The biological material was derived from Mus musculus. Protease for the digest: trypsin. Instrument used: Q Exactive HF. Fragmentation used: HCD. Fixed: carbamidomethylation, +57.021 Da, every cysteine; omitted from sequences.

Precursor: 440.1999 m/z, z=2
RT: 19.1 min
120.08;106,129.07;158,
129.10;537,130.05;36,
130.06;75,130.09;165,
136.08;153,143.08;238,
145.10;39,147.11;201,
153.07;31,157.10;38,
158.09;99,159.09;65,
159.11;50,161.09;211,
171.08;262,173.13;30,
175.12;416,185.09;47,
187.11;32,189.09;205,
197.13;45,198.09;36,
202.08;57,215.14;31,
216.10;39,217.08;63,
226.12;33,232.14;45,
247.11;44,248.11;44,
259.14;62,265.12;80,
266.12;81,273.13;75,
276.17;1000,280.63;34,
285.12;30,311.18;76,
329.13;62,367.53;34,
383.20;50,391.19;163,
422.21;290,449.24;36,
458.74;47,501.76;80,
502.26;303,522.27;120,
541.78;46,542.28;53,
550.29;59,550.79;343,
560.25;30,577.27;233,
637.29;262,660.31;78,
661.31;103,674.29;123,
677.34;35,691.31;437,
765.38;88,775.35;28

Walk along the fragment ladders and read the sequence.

Charge 2+ and m/z 440.1999 put the neutral mass of the precursor at 878.385 Da.

y ions in order from the C-terminus, measured from water plus a proton (19.018):
y1 175.12: +156.10 = R
y2 276.17: +101.05 = T
y3 391.19: +115.02 = D
y4 577.27: +186.08 = W
y5 691.31: +114.04 = N
How far from the last y ion to MH+? 188.08 = tentatively S + T, order unknown

Result: [gap 188.08]NWDTR, incomplete where a mass is shown.

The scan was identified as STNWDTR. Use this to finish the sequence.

Gap 188.08 -> ST (188.080)
Total: 878.388 Da calculated, 878.385 Da from the precursor.

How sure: 99%
Matched peaks:
y1-NH3: 158.09
W immonium: 159.09
a2: 161.09
b2-H2O: 171.08
y1: 175.12
b2: 189.09
TN-H2O internal: 198.09
TN internal: 216.10
DT internal: 217.08
y2-NH3: 259.14
y2: 276.17
y4-NH3++: 280.63
b3-H2O: 285.12
y3: 391.19
y4: 577.27
y5-NH3: 674.29
y5: 691.31